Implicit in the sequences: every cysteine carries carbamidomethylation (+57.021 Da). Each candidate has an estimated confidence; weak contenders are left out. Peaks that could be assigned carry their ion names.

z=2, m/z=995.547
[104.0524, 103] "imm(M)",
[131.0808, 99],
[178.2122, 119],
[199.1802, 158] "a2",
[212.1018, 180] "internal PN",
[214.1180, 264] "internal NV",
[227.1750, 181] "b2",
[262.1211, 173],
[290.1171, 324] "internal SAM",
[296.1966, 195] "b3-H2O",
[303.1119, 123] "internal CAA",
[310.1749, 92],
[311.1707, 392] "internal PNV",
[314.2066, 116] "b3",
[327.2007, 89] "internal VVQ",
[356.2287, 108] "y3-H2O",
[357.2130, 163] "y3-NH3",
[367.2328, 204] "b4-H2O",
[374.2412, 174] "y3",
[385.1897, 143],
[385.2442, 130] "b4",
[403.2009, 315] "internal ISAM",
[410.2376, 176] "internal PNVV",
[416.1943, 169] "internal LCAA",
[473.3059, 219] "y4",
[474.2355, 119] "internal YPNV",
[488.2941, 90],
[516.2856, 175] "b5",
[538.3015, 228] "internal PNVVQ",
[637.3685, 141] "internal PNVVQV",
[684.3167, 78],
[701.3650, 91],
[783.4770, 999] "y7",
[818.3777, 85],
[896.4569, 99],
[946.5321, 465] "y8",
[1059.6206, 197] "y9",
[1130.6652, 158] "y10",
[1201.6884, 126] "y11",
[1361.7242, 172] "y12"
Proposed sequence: LISAMLCAALYPNVVQVK, probability 0.99
Chemical formula: C90H152N22O24S2; Matched intensity: 86%; Bond coverage: 12 of 17; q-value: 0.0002

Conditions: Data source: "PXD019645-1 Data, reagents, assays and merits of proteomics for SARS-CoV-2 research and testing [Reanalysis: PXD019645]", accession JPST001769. The peptides come from proteins digested with trypsin. Acquired on Orbitrap Fusion Lumos.